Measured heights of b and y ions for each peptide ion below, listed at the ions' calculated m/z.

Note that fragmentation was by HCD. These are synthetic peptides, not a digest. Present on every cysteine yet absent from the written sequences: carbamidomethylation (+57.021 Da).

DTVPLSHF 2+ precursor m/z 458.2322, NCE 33
'166.09' '145' <y(1)>
'217.08' '504' <b(2)>
'252.13' '9' <y(4)++>
'300.66' '551' <y(5)++>
'303.15' '537' <y(2)>
'316.15' '12' <b(3)>
'350.19' '22' <y(6)++>
'390.18' '500' <y(3)>
'413.20' '4' <b(4)>
'503.26' '151' <y(4)>
'600.31' '1000' <y(5)>
'699.38' '85' <y(6)>

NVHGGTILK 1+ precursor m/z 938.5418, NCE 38
'147.11' '175' <y(1)>
'214.12' '128' <b(2)>
'260.20' '351' <y(2)>
'351.18' '1000' <b(3)>
'408.20' '187' <b(4)>
'465.22' '292' <b(5)>
'531.35' '216' <y(5)>
'566.27' '628' <b(6)>
'588.37' '437' <y(6)>
'679.35' '181' <b(7)>
'725.43' '409' <y(7)>
'792.44' '171' <b(8)>

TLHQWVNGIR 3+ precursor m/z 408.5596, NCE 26
'175.12' '146' <y(1)>
'215.14' '32' <b(2)>
'230.14' '17' <y(4)++>
'288.20' '30' <y(2)>
'333.67' '105' <b(5)++>
'345.22' '240' <y(3)>
'352.20' '72' <b(3)>
'459.27' '1000' <y(4)>
'480.26' '185' <b(4)>
'505.27' '46' <y(8)++>
'558.34' '94' <y(5)>
'666.34' '233' <b(5)>
'744.42' '29' <y(6)>
'765.40' '26' <b(6)>
'872.47' '35' <y(7)>

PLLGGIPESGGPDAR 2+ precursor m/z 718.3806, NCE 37
'175.12' '193' <y(1)>
'211.14' '580' <b(2)>
'246.16' '606' <y(2)>
'324.23' '93' <b(3)>
'438.27' '213' <b(5)>
'443.21' '54' <y(9)++>
'572.28' '75' <y(6)>
'659.31' '187' <y(7)>
'885.41' '1000' <y(9)>
'1055.51' '88' <y(11)>
'1112.53' '281' <y(12)>
'1225.62' '231' <y(13)>
'1338.70' '53' <y(14)>

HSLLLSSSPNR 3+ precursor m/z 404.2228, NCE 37
'175.12' '1000' <y(1)>
'193.61' '163' <y(3)++>
'225.10' '956' <b(2)>
'289.16' '195' <y(2)>
'338.18' '963' <b(3)>
'386.21' '919' <y(3)>
'451.27' '947' <b(4)>
'473.25' '437' <y(4)>
'560.28' '303' <y(5)>
'564.35' '82' <b(5)>
'647.31' '469' <y(6)>

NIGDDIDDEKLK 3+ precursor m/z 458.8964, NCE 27
'147.11' '99' <y(1)>
'194.65' '6' <y(3)++>
'228.13' '161' <b(2)>
'259.17' '52' <y(4)++>
'260.20' '69' <y(2)>
'285.16' '7' <b(3)>
'316.68' '68' <y(5)++>
'374.20' '99' <y(6)++>
'388.29' '59' <y(3)>
'400.18' '3' <b(4)>
'430.74' '170' <y(7)++>
'488.25' '206' <y(8)++>
'515.21' '29' <b(5)>
'517.33' '93' <y(4)>
'545.77' '114' <y(9)++>
'574.28' '1000' <y(10)++>
'628.29' '4' <b(6)>
'630.82' '74' <y(11)++>
'632.36' '176' <y(5)>
'747.39' '514' <y(6)>
'860.47' '95' <y(7)>
'975.50' '67' <y(8)>
'1090.53' '5' <y(9)>
'1147.55' '10' <y(10)>

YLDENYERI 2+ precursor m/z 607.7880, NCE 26
'277.15' '267' <b(2)>
'288.20' '44' <y(2)>
'417.25' '53' <y(3)>
'526.26' '62' <y(8)++>
'542.24' '108' <b(8)++>
'580.31' '52' <y(4)>
'694.35' '105' <y(5)>
'823.39' '123' <y(6)>
'938.42' '1000' <y(7)>
'1051.51' '159' <y(8)>

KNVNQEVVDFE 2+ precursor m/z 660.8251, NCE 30
'148.06' '527' <y(1)>
'243.15' '19' <b(2)>
'292.66' '19' <b(5)++>
'295.13' '1000' <y(2)>
'342.21' '120' <b(3)>
'357.18' '218' <b(6)++>
'406.72' '140' <b(7)++>
'410.16' '168' <y(3)>
'456.25' '93' <b(8)++>
'456.26' '93' <b(4)>
'509.22' '95' <y(4)>
'513.76' '65' <b(9)++>
'584.32' '118' <b(5)>
'608.29' '16' <y(5)>
'713.36' '447' <b(6)>
'812.43' '669' <b(7)>
'911.49' '471' <b(8)>
'1026.52' '977' <b(9)>
'1173.59' '82' <b(10)>

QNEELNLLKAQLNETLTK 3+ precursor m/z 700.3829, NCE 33
'147.11' '321' <y(1)>
'243.11' '164' <b(2)>
'248.16' '564' <y(2)>
'361.24' '197' <y(3)>
'372.15' '30' <b(3)>
'462.29' '302' <y(4)>
'501.19' '21' <b(4)>
'573.33' '566' <y(10)++>
'591.33' '125' <y(5)>
'614.28' '21' <b(5)>
'629.87' '317' <y(11)++>
'686.41' '208' <y(12)++>
'705.38' '475' <y(6)>
'728.32' '17' <b(6)>
'743.44' '465' <y(13)++>
'799.98' '356' <y(14)++>
'818.46' '506' <y(7)>
'841.41' '19' <b(7)>
'864.50' '197' <y(15)++>
'929.02' '210' <y(16)++>
'946.52' '372' <y(8)>
'986.04' '78' <y(17)++>
'1017.56' '1000' <y(9)>
'1145.65' '483' <y(10)>
'1258.74' '132' <y(11)>